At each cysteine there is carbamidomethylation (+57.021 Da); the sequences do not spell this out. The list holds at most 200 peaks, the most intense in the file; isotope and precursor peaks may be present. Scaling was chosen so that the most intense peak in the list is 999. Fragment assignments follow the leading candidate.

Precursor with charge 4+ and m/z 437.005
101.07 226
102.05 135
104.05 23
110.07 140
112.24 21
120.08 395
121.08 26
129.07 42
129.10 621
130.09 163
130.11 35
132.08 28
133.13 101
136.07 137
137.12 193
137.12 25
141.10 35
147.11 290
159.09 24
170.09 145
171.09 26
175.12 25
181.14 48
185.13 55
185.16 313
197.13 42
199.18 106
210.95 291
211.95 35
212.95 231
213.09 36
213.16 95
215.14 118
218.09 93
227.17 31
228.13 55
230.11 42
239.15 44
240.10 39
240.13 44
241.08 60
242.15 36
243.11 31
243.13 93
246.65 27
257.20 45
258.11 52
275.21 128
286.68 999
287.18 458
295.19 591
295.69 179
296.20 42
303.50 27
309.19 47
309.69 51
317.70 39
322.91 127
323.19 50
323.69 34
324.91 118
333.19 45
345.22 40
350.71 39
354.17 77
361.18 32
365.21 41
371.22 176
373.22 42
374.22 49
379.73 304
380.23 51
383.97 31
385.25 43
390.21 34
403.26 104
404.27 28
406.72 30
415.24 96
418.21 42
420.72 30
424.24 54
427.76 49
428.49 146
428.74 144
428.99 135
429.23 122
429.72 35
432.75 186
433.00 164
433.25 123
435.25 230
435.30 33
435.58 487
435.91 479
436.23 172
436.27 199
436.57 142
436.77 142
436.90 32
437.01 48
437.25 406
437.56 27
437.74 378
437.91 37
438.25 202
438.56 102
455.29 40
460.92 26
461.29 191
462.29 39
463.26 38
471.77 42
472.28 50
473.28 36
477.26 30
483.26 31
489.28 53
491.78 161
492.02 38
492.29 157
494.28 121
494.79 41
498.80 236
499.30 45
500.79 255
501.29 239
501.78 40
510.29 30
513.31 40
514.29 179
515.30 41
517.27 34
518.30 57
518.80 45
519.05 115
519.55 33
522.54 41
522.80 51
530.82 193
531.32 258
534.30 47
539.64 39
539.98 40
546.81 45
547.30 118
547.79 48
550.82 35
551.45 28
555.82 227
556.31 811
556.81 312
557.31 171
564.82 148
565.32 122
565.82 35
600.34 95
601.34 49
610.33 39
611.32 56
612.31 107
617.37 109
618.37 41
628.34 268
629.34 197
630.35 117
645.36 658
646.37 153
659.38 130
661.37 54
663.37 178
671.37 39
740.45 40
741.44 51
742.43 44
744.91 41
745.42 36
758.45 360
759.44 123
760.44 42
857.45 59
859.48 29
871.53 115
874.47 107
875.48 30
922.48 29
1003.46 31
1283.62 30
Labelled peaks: 101.07 imm(Q), 102.05 imm(E), 120.08 imm(F), 121.08 imm(F) iso1, 129.10 b2^2, 130.09 y1-NH3, 147.11 y1, 199.18 int LL-CO, 215.14 int EL-CO, 227.17 int LL, 228.13 int VQ, 230.11 int QE-CO, 240.10 int QE-H2O, 243.11 int NQ, 243.13 int EL, 257.20 b2, 258.11 int QE, 275.21 y2, 309.19 b6^2, 323.19 y5^2, 323.69 y5^2 iso1, 333.19 int KFG, 361.18 int FGGV, 371.22 y6-NH3^2, 373.22 b7^2, 379.73 y6^2, 380.23 y6^2 iso1, 385.25 y3-H2O, 390.21 int KFGG, 403.26 y3, 404.27 y3 iso1, 427.76 y7-NH3^2, 428.74 b8-H2O^2, 429.23 b8-NH3^2, 432.75 p-NH3^4, 433.00 p-NH3^4 iso1, 433.25 p-NH3^4 iso2, 437.01 p^4, 461.29 b4, 462.29 b4 iso1, 491.78 y8-H2O^2, 492.29 y8-H2O^2 iso1, 494.28 b9^2, 494.79 b9^2 iso1, 500.79 y8^2, 513.31 y4-H2O, 514.29 y4-NH3, 518.30 b5, 531.32 y4, 539.64 y14^3, 539.98 y14^3 iso1, 550.82 b10^2, 555.82 y9-H2O^2, 556.31 y9-NH3^2, 556.81 y9-NH3^2 iso1, 557.31 y9-NH3^2 iso2, 564.82 y9^2, 565.32 y9^2 iso1, 565.82 y9^2 iso2, 600.34 b6-NH3, 601.34 b6-NH3 iso1, 617.37 b6, 618.37 b6 iso1, 628.34 y5-NH3, 629.34 y5-NH3 iso1, 630.35 y5-NH3 iso2, 645.36 y5, 646.37 y5 iso1, 663.37 b12-NH3^2, 671.37 y12^2, 741.44 y6-NH3, 744.91 y13^2, 745.42 y13^2 iso1, 758.45 y6, 857.45 b8-NH3, 871.53 y7, 874.47 b8, 875.48 b8 iso1
Call: KKFGGVQELLNQQKK (near certain)
Modified residues: none | Cleavages seen: 14 of 14 | Protein match: ADP-ribose glycohydrolase OARD1 (OARD1, Q9Y530) | Organism: Homo sapiens | Precursor neutral mass: 1743.991 Da | Stretches of unproven order: none

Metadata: The sample derives from Homo sapiens. Sample conditions: extract: whole proteome; method: triplex SILAC (light/medium/heavy), basic reversed-phase fractionation, Q Exactive; silac mix: light lenalidomide 1 uM, medium lenalidomide 10 uM, heavy DMSO; fraction: 24. Proteolysis was carried out with trypsin. Ions fragmented via HCD.